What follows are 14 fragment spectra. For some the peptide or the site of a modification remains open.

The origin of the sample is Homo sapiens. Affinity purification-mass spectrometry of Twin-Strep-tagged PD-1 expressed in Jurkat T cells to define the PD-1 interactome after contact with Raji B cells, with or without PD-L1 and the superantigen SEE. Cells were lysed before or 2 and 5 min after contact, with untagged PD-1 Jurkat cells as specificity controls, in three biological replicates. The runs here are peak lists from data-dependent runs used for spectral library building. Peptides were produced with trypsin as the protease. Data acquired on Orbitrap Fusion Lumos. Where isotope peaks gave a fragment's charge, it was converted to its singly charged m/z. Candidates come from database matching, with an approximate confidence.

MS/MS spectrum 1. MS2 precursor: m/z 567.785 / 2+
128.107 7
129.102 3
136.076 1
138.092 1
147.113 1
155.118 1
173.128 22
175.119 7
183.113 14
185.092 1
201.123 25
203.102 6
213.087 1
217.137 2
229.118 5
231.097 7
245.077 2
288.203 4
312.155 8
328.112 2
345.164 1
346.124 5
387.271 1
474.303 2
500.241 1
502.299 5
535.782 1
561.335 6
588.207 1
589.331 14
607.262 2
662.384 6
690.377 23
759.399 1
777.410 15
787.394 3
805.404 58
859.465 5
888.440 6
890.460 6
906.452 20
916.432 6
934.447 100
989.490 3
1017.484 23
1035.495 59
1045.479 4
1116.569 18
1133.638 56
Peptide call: VTEDTSS(fo)VLR (prob. 50%); alternatively VTEDTS(fo)SVLR (prob. 25%); alternatively VTEDT(fo)SSVLR (prob. 10%)
Localization is not certain.
Protein's organism: Homo sapiens
Fragment matches for the leading candidate: 173.13 a2, 175.12 y1, 183.11 b2-H2O, 201.12 b2, 203.10 internal TE-CO, 213.09 internal TE-H2O, 231.10 internal TE, 245.08 internal ED, 288.20 y2, 312.16 b3-H2O, 328.11 internal TED-H2O, 346.12 internal TED, 387.27 y3, 502.30 y4, 589.33 y5, 690.38 y6, 787.39 y7-H2O, 805.40 y7, 916.43 y8-H2O, 934.45 y8, 1017.48 y9-H2O, 1035.50 y9

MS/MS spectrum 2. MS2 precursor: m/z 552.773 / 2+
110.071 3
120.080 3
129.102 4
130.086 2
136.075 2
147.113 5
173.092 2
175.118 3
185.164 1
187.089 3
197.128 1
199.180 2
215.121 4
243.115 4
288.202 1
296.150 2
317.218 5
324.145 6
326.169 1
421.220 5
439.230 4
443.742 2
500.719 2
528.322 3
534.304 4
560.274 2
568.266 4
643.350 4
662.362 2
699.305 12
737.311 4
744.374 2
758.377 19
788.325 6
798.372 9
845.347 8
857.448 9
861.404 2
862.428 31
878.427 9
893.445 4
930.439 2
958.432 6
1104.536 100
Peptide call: KDYM(ox)FSGLK (prob. 70%)
Fragment matches: 120.08 imm F, 129.10 y1-H2O, 130.09 y1-NH3, 136.08 imm Y, 147.11 y1, 317.22 y3, 788.33 b6, 845.35 b7, 930.44 a8, 958.43 b8, 1104.54 precursor

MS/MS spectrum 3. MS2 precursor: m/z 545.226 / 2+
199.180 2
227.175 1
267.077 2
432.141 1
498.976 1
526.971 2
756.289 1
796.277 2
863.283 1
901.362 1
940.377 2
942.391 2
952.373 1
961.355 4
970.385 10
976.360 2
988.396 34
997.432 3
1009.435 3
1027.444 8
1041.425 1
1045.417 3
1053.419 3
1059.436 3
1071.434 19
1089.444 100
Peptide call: ILSTMDSPST plus a calcium ion in place of two protons (+37.947 Da), site not determined (prob. 40%)
Fragment matches: 199.18 a2, 227.18 b2, 863.28 y8, 942.39 a9, 952.37 b9-H2O, 970.39 b9, 976.36 y9, 1089.44 precursor

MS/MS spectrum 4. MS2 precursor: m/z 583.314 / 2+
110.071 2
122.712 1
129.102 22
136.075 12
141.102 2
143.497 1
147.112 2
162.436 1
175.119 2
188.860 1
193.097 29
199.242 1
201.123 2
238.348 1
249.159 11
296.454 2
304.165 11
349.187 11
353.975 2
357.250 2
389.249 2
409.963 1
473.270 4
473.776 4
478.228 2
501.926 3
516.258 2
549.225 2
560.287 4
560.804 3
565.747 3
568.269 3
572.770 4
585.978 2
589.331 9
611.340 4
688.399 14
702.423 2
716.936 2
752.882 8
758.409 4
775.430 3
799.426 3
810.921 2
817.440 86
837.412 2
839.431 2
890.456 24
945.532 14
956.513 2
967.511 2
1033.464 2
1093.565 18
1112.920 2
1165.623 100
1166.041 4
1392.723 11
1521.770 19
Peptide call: (cam)-YKEVAELTR (prob. 75%)
Fragment matches: 136.08 imm Y, 175.12 y1, 193.10 a1, 349.19 b2, 389.25 y3, 473.27 y8++, 473.78 y8++ iso1, 478.23 b3, 589.33 y5, 688.40 y6, 799.43 y7-H2O, 817.44 y7, 890.46 b7, 945.53 y8, 1165.62 precursor

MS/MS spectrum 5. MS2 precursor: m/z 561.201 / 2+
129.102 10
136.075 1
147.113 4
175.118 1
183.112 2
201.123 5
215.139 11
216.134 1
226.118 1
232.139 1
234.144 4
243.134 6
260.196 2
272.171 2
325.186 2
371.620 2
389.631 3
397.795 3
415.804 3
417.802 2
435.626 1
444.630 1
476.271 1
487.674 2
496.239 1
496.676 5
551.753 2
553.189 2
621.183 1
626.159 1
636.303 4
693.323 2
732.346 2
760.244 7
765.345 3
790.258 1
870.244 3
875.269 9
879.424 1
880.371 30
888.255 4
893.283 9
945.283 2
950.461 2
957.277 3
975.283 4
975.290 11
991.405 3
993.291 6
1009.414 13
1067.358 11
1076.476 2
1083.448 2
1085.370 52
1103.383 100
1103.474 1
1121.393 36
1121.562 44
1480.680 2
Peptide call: EVDEDFDSK + a calcium ion in place of two protons (+37.947 Da) (site open) (prob. 40%)
Fragment matches: 129.10 y1-H2O, 147.11 y1, 201.12 a2, 216.13 y2-H2O, 234.14 y2, 487.67 y8-H2O++, 496.24 y4, 496.68 y8++, 626.16 b5, 870.24 b7-H2O, 875.27 y7-H2O, 888.26 b7, 893.28 y7, 957.28 b8-H2O, 975.29 b8, 1121.39 precursor

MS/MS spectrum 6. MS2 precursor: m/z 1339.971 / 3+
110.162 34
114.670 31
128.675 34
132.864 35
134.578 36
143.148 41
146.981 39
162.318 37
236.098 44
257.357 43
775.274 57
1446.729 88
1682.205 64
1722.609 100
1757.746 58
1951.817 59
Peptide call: not identified

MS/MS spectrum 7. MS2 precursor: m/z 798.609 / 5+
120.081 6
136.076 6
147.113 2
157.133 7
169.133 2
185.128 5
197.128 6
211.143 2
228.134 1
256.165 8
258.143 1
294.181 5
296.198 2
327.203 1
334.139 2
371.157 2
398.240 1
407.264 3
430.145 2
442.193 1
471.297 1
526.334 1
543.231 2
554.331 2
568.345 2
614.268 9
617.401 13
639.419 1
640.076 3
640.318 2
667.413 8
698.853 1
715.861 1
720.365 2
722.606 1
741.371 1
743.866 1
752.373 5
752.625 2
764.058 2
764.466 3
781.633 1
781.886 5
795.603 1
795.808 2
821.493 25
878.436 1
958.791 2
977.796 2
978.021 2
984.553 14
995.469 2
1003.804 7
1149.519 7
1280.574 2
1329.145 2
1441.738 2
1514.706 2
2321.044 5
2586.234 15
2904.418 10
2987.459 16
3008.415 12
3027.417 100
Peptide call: AIAIAAGVPVVPGTDAPITSLHEAHEFSNTYGFPIIFK + a calcium ion in place of two protons (+37.947 Da) (site open) (prob. 40%)
Fragment matches: 120.08 imm F, 136.08 imm Y, 147.11 y1, 157.13 a2, 169.13 internal VP-CO, 185.13 b2, 197.13 internal VP, 211.14 internal PI, 228.13 internal AGV, 256.17 b3, 294.18 y2, 296.20 internal VPV, 327.20 internal AIAA, 371.16 internal PGTD, 407.26 y3, 442.19 internal PGTDA, 471.30 internal FPII, 568.35 b7, 617.40 y5, 639.42 a8, 667.41 b8, 764.47 b9, 821.49 y7, 984.55 y8, 1329.15 y23++, 2586.23 y22, 2904.42 b29, 2987.46 b30-H2O, 3027.42 y27

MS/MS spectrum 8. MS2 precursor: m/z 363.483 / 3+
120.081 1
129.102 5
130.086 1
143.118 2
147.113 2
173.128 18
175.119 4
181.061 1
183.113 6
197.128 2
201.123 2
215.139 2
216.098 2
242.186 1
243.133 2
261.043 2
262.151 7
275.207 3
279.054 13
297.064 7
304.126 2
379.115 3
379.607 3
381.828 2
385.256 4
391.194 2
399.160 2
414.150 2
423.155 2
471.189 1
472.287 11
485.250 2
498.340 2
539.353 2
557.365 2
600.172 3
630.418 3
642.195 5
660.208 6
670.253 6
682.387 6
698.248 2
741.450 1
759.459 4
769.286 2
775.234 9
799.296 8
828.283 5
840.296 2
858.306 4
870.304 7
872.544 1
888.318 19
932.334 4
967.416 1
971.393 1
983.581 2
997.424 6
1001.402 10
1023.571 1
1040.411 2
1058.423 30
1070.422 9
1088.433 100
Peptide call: SLLDAC(cam)ESR, carrying a calcium ion in place of two protons (+37.947 Da) at an undetermined site (prob. 90%)
Protein's organism: Homo sapiens
Fragment matches: 173.13 a2, 175.12 y1, 183.11 b2-H2O, 201.12 b2, 262.15 y2, 379.12 y6-H2O++, 379.61 y6-NH3++, 391.19 y3, 670.25 a6, 698.25 b6, 775.23 y6, 870.30 y7-H2O, 888.32 y7, 1001.40 y8, 1088.43 precursor

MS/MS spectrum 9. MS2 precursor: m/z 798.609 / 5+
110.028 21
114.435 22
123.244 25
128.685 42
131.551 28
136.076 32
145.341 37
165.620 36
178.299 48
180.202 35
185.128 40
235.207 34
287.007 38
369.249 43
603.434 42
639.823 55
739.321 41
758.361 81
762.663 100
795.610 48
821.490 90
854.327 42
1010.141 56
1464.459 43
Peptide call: no reliable match

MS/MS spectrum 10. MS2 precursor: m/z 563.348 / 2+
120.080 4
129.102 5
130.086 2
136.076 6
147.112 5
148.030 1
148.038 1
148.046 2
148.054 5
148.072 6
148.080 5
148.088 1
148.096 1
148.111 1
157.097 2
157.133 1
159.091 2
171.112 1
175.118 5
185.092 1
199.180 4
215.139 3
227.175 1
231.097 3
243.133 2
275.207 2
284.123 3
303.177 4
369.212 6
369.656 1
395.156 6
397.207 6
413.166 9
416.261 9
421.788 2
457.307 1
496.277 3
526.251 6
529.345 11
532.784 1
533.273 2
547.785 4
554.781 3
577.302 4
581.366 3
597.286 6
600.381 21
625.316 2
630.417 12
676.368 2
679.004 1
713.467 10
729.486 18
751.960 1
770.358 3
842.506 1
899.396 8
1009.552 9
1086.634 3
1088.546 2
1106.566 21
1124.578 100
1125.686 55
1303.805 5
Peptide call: unidentified

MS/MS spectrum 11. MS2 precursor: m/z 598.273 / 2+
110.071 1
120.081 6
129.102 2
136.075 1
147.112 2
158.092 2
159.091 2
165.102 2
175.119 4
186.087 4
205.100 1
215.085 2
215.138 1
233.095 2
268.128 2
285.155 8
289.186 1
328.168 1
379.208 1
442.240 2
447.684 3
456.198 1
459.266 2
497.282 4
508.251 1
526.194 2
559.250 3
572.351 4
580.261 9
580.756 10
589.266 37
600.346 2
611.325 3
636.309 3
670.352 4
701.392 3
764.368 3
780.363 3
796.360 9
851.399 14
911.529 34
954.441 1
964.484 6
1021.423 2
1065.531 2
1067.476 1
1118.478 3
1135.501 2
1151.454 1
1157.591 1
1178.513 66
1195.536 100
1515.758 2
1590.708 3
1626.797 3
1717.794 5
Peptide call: QGVDADINGLR and a calcium ion in place of two protons (+37.947 Da), position not fixed by the fragments (prob. 75%)
Fragment matches: 158.09 a2, 175.12 y1, 186.09 b2, 268.13 b3-NH3, 285.16 b3, 442.24 y4-NH3, 447.68 y8-NH3++, 456.20 y8++, 459.27 y4, 572.35 y5, 589.27 precursor-H2O++, 796.36 y7, 1021.42 b10, 1067.48 y10, 1195.54 precursor

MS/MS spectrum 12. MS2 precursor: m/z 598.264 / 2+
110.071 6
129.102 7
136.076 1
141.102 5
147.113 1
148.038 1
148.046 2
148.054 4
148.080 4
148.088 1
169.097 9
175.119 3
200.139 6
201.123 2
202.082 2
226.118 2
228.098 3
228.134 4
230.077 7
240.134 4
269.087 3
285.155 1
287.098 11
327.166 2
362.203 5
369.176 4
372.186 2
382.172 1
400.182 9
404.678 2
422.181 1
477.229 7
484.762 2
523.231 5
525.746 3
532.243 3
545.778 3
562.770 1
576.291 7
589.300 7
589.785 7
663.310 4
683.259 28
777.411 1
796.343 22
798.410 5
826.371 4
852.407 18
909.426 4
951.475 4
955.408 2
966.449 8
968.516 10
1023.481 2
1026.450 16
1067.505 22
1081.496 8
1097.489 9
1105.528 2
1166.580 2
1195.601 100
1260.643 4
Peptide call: (cam)-DGGLIC(cam)TSC(cam)R (prob. 55%); alternatively D(cam)GGLIC(cam)TSC(cam)R (prob. 15%)
Localization is not certain.
Fragment matches for the leading candidate: 175.12 y1, 202.08 a2, 228.13 internal GGL, 230.08 b2, 269.09 b3-H2O, 287.10 b3, 372.19 a4, 382.17 b4-H2O, 400.18 b4, 422.18 y3, 523.23 y4, 683.26 y5, 796.34 y6, 909.43 y7, 966.45 y8

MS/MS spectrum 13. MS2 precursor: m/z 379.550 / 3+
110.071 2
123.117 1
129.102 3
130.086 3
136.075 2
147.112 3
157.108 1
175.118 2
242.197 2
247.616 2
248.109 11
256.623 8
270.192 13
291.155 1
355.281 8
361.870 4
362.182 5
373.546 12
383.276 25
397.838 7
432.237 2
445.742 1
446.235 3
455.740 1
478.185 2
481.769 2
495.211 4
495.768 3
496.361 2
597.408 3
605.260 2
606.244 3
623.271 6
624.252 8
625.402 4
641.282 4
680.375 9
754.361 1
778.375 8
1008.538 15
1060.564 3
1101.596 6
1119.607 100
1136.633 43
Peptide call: RLLLEDLVK plus a calcium ion in place of two protons (+37.947 Da), site not determined (prob. 90%)
Protein's organism: Homo sapiens
Fragment matches: 129.10 y1-H2O, 130.09 y1-NH3, 147.11 y1, 242.20 a2, 247.62 y4-H2O++, 248.11 y4-NH3++, 256.62 y4++, 270.19 b2, 355.28 a3, 373.55 precursor-H2O+++, 383.28 b3, 446.24 b7++, 481.77 y8-H2O++, 495.21 y4-NH3, 495.77 b8++, 496.36 b4, 597.41 a5, 623.27 y5-H2O, 624.25 y5-NH3, 625.40 b5, 641.28 y5, 754.36 y6, 778.38 b6, 1136.63 precursor

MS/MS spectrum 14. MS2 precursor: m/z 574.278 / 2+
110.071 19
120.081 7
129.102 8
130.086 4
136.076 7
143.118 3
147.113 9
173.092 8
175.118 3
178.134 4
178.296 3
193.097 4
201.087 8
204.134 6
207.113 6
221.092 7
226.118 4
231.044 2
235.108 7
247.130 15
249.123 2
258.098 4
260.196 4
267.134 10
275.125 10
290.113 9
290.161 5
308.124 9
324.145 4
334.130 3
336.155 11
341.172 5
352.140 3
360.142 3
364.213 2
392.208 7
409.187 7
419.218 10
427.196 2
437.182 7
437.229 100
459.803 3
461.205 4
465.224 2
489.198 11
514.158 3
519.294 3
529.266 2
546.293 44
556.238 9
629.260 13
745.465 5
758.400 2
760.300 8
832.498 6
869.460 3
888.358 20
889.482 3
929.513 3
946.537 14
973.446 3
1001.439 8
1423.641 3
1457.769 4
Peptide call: M(ox)E(-h2o)LQEMQLK (prob. 20%); alternatively M(ox)E(-h2o)IQEMQLK (prob. 20%)
I/L variants: identical fragment masses.
Fragment matches for the leading candidate: 129.10 y1-H2O, 130.09 y1-NH3, 147.11 y1, 260.20 y2, 519.29 y4, 629.26 b5, 760.30 b6, 888.36 b7, 889.48 y7, 973.45 a8, 1001.44 b8